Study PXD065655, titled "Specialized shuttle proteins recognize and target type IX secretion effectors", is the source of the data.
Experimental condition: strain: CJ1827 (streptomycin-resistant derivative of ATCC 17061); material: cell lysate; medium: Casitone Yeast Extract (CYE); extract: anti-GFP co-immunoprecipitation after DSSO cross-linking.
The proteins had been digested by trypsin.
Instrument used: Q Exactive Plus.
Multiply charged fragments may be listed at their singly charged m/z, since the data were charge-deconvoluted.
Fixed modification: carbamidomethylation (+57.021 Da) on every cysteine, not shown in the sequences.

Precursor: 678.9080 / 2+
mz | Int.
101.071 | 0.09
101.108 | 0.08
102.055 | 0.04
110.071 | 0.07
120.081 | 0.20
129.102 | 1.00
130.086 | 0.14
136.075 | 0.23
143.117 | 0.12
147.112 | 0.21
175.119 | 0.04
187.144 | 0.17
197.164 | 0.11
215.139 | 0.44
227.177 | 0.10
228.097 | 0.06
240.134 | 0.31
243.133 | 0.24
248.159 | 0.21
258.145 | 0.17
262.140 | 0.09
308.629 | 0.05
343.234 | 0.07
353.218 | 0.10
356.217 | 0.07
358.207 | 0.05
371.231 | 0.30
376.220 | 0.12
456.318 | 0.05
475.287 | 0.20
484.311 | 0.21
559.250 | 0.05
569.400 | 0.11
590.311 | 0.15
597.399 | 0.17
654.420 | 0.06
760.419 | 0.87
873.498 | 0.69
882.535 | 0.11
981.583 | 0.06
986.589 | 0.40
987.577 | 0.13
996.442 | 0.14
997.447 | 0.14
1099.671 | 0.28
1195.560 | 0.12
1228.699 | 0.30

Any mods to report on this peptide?
No, none to report.

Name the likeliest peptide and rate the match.
KEILLGIDVQTK
Reliability: very strong, 99%
Other candidates: nothing close

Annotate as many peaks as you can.
immonium Q = 101.071 | a1 = 101.108 | immonium E = 102.055 | y1-H2O = 129.102 | y1-NH3 = 130.086 | y1 = 147.112 | internal-EI-CO = 215.139 | internal-IL = 227.177 | b2-H2O = 240.134 | internal-EI = 243.133 | y2 = 248.159 | b2 = 258.145 | a3 = 343.234 | b3-H2O = 353.218 | internal-EIL = 356.217 | y3-H2O = 358.207 | b3 = 371.231 | y3 = 376.220 | a4 = 456.318 | y4 = 475.287 | b4 = 484.311 | a5 = 569.400 | y5 = 590.311 | b5 = 597.399 | b6 = 654.420 | y7 = 760.419 | y8 = 873.498 | b8 = 882.535 | b9 = 981.583 | y9 = 986.589 | y10 = 1099.671 | y11 = 1228.699

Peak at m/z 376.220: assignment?
What appears at m/z 376.220 is y3, namely the last 3 residues (QTK), charge 1+.